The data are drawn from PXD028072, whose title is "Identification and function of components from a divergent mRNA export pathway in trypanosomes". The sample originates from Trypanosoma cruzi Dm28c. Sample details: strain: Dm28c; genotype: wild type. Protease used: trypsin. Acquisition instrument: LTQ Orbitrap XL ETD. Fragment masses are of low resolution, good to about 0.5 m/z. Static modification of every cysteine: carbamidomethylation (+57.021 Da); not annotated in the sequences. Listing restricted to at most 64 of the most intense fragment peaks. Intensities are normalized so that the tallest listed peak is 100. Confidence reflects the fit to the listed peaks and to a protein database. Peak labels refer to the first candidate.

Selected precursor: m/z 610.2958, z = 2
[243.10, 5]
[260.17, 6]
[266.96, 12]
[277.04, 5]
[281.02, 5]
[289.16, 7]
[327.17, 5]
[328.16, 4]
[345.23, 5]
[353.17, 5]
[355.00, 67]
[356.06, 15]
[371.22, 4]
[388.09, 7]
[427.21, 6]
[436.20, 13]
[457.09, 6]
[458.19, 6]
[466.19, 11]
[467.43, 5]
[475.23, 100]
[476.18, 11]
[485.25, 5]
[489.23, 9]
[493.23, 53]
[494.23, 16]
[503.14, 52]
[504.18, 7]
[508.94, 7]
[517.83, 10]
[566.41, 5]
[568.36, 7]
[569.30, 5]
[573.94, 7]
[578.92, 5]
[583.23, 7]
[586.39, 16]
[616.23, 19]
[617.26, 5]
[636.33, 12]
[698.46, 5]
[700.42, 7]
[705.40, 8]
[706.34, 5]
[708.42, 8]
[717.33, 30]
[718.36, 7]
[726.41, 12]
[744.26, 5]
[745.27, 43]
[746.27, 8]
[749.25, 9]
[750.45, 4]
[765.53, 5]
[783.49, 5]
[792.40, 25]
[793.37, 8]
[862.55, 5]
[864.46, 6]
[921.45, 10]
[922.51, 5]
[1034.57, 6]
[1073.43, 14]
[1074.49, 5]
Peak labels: [(243.10, "y2-NH3"), (260.17, "y2"), (356.06, "b3"), (371.22, "y3-NH3"), (388.09, "y3"), (458.19, "y4-NH3"), (475.23, "y4"), (476.18, "y4 13C"), (485.25, "b4-H2O"), (503.14, "b4"), (504.18, "b4 13C"), (616.23, "b5"), (617.26, "b5 13C"), (700.42, "y6-NH3"), (717.33, "y6"), (718.36, "y6 13C"), (745.27, "b6"), (746.27, "b6 13C"), (864.46, "y7"), (1073.43, "b9"), (1074.49, "b9 13C")]
Candidate sequences:
#1 (pyro)-QDEFLESQLK (prob. 99%)
Mods: cyclisation to pyroglutamate on the N-terminus
Calculated monoisotopic mass: 1218.5768 Da
Mass error: +0.2 ppm
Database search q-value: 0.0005
Taxon: Trypanosoma cruzi